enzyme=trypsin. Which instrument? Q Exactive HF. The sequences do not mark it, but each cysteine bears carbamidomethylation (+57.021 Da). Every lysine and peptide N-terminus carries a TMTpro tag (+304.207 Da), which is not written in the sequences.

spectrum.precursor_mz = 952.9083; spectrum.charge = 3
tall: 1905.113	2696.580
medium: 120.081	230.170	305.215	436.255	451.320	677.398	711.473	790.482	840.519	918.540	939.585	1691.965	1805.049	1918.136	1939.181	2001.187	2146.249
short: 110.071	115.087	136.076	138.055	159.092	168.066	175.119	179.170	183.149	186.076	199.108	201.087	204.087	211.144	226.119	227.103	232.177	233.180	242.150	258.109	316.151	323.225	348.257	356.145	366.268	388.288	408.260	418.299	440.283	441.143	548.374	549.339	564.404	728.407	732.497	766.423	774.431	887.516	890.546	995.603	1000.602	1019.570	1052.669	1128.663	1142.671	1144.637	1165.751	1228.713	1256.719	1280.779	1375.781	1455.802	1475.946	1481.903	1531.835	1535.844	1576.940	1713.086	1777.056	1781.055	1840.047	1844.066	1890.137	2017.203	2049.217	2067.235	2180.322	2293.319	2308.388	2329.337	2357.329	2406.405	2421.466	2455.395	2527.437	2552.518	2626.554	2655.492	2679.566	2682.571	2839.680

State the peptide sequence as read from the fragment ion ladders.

The precursor, m/z 952.9083 with charge state 3+, has neutral mass 2855.703 Da.

Start at 19.018 (water plus a proton) and follow the y series from the C-terminus:
y1 451.320: +432.302 = K(+304.21)
y2 564.404: +113.084 = L/I
y3 711.473: +147.069 = F
y4 840.519: +129.046 = E
y5 939.585: +99.066 = V
y6 1052.669: +113.084 = L/I
y7 1165.751: +113.082 = L/I
y8 1280.779: +115.028 = D
y9 1713.086: +432.307 = K(+304.21)
y11 1939.181: +226.095 = maybe E + P; order not shown
y12 2067.235: +128.054 = Q
y13 2180.322: +113.087 = L/I
y14 2308.388: +128.066 = Q
y15 2421.466: +113.078 = L/I
From: last y ion; to: whole peptide (MH+); difference: 435.24 = M with the terminal +304.21

In the b series, reading runs from the N-terminus and begins at a proton (1.007):
b1 436.255: +435.248 = M with the terminal +304.21
b2 549.339: +113.084 = L/I
b3 677.398: +128.059 = Q
b4 790.482: +113.084 = L/I
b5 918.540: +128.058 = Q
b7 1144.637: +226.097 = maybe E + P; order not shown
b8 1576.940: +432.303 = K(+304.21)
b9 1691.965: +115.025 = D
b10 1805.049: +113.084 = L/I
b11 1918.136: +113.087 = L/I
b12 2017.203: +99.067 = V
b13 2146.249: +129.046 = E
b14 2293.319: +147.070 = F
b15 2406.405: +113.086 = L/I
From the final b ion to the whole peptide (MH+ minus water): 432.29 = K(+304.21)

Reading, N- to C-terminus: MLQLQ[gap 226.097]KDLLVEFLK (unresolved stretches are given as masses). Any L could be I.

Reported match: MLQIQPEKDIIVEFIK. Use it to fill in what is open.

Gap 226.097 -> PE (226.095)
The whole peptide comes to 2855.702 Da, against 2855.703 measured.

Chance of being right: 99%
Fragment matches: {"451.320": "y1", "564.404": "y2", "711.473": "y3", "840.519": "y4", "939.585": "y5", "1052.669": "y6", "1165.751": "y7", "1280.779": "y8", "1713.086": "y9", "1939.181": "y11", "2067.235": "y12", "2180.322": "y13", "2308.388": "y14", "2421.466": "y15", "436.255": "b1", "549.339": "b2", "677.398": "b3", "790.482": "b4", "918.540": "b5", "1144.637": "b7", "1576.940": "b8", "1691.965": "b9", "1805.049": "b10", "1918.136": "b11", "2017.203": "b12", "2146.249": "b13", "2293.319": "b14", "2406.405": "b15", "2049.217": "y12-H2O", "408.260": "a1", "890.546": "a5", "1777.056": "a10", "1890.137": "a11", "199.108": "internal-PE-CO", "226.119": "internal-QP", "227.103": "internal-PE", "242.150": "internal-LQ", "774.431": "internal-PEKD", "887.516": "internal-PEKDI", "1000.602": "internal-PEKDII", "120.081": "imm F", "305.215": "tag ion"}